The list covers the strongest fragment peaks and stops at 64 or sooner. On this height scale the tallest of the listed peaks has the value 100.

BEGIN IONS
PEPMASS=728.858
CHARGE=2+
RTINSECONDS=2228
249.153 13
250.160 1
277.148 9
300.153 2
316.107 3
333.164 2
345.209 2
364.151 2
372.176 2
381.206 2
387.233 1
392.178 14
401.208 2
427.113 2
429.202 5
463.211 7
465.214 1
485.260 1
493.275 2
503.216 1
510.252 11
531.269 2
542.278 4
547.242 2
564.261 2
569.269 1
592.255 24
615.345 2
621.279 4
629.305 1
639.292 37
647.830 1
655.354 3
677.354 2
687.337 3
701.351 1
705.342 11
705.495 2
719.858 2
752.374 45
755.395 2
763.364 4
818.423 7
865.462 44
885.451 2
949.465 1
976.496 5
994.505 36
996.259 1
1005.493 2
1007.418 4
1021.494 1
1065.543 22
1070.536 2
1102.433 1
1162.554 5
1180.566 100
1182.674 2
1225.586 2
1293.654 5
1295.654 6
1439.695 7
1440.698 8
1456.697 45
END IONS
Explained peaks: y3 (381.206), y4 (510.252), y5 (639.292), y6 (752.374), y7 (865.462), y8 (994.505), y9 (1065.543), y10 (1180.566), y11 (1293.654), b2 (277.148), b3 (392.178), b4 (463.211), b5 (592.255), b6 (705.342), b7 (818.423), y5-H2O (621.279), y8-H2O (976.496), y10-H2O (1162.554), b6-H2O (687.337), a2 (249.153), a5 (564.261), precursor-H2O^2 (719.858), internal LDA (300.153), internal IEE (372.176), internal ELIE (485.260)
Likeliest peptide: YLDAELIEEFSK (prob. 0.99)
Formula: C67H101N13O23 | Theoretical neutral mass: 1455.7133 Da | Matched intensity: 75% | Protein: Cytochrome b-c1 complex subunit 2, mitochondrial (PDIGIT_LOCUS4020, A0A9W4U9T1) | Taxon: Periconia digitata | Order taken from the database: F10-K12

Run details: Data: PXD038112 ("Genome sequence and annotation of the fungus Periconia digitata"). Derived from Periconia digitata. Conditions of this sample: strain: Y3 (CNCM I-4278); material: mycelium. Digestion: trypsin. Instrument of acquisition: timsTOF Pro.